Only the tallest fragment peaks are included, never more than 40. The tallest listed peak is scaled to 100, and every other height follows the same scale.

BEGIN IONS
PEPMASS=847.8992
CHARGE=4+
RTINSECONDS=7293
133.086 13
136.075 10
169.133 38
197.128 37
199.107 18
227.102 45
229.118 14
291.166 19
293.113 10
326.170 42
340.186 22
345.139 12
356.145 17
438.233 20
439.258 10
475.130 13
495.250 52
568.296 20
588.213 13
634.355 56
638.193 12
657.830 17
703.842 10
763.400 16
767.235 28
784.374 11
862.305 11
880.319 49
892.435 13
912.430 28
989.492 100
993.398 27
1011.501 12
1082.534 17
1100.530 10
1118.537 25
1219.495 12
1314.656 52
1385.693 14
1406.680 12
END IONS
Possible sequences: {"IDDDEYEIPELVESEQVAPVEPEEPVFSGK": "90%"}
Modifications: none
Elemental formula: C150H226N32O57
Calculated monoisotopic mass: 3387.5770 Da
Share of listed intensity explained: 85%
Bond coverage: 14 of 29
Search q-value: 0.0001
Neutral mass: 3387.568 Da
Stretches of unproven order: I1-D2, D3-E5, Y6-E7, P9-E10, L11-V17, P19-V20, P25-V26, S28-K30
Annotated peaks: 136.075 = immonium Y | 169.133 = internal PV-CO | 197.128 = internal PV | 199.107 = internal PE-CO | 227.102 = internal PE | 229.118 = b2 | 291.166 = y3 | 293.113 = internal EY | 326.170 = internal PVE | 340.186 = internal EIP | 345.139 = internal SEQ | 356.145 = internal EPE | 438.233 = y4 | 439.258 = internal PELV | 475.130 = internal DDDE | 495.250 = y9²⁺ | 568.296 = internal PELVE | 588.213 = b5 | 634.355 = y6 | 657.830 = y12²⁺ | 763.400 = y7 | 862.305 = b7-H2O | 880.319 = b7 | 892.435 = y8 | 989.492 = y9 | 993.398 = b8 | 1100.530 = y10-H2O | 1118.537 = y10 | 1219.495 = b10 | 1314.656 = y12 | 1385.693 = y13

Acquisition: The sample was taken from Marchantia polymorpha. Cleavage enzyme: trypsin. Precursors were fragmented using HCD; instrument: Orbitrap Exploris 480.